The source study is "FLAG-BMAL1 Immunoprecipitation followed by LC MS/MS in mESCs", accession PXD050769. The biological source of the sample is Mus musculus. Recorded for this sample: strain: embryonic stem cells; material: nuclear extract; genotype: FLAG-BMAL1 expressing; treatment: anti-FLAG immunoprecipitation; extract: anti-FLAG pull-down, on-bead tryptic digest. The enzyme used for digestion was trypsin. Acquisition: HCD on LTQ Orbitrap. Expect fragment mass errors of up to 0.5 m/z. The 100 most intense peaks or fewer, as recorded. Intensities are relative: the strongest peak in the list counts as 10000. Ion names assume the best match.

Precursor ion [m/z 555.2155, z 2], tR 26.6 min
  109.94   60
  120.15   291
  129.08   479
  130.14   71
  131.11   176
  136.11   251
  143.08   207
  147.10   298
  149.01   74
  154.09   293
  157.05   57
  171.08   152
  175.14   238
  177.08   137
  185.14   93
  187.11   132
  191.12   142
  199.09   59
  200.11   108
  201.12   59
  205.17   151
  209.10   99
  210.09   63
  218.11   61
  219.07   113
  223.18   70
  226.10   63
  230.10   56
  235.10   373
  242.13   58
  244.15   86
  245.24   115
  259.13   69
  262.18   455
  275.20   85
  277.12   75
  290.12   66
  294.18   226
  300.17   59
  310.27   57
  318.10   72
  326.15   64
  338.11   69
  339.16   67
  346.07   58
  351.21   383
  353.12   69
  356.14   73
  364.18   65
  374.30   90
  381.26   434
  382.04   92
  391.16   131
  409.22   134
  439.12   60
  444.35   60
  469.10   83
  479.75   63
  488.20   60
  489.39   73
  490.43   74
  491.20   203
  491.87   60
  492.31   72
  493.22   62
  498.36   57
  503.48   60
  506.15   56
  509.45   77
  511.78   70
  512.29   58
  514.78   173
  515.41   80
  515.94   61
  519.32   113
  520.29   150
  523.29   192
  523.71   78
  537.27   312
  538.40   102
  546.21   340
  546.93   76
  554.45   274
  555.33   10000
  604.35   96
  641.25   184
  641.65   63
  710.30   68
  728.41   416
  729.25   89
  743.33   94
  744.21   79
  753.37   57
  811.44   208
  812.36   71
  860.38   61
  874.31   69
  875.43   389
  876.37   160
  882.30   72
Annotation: 728.41 (y6), 875.43 (y7), 235.10 (b2), 546.21 (parent-H2O++), 136.11 (Y immonium), 175.14 (y1), 641.25 (y5), 876.37 (y7 13C), 391.16 (y3), 729.25 (y6 13C), 469.10 (b4), 511.78 (y8++), 710.30 (y6-H2O), 290.12 (y2), 364.18 (b3-H2O)
Candidate peptides:
1. SM(+15.99)M(+15.99)SSYTDR 0.99
Modified residues: oxidation on M2 and oxidation on M3; Formula: C42H68N12O19S2; Theoretical neutral mass: 1108.4165 Da; Cleavages seen: 7 of 8; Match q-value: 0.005; From protein: Protein SON (Son, Q9QX47); Residues: 1108-1116; Taxon: Mus musculus; Neutral mass: 1108.416 Da